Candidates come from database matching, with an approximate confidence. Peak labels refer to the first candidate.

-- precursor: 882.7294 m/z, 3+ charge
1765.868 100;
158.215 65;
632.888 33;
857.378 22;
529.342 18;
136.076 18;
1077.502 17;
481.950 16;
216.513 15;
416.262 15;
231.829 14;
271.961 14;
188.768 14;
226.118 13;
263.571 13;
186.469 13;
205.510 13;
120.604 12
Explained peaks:
ion	m/z
y4	529.342
imm. Y	136.076
y8	1077.502
y3	416.262
First choice: WTC(cam)TSSGSSPQYNIC(cam)EQMIQIR
Chance of being right: 60%
Observed mass: 2645.166 Da

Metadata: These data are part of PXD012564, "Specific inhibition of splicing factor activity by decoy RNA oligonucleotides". Derived from Homo sapiens. Sample details: strain: HEK293; material: nuclear extract; extract: biotinylated RNA oligonucleotide pull-down. The proteins were cleaved with trypsin. These spectra were measured on Q Exactive. Fragment peaks have been charge-reduced to 1+ wherever their charge could be determined.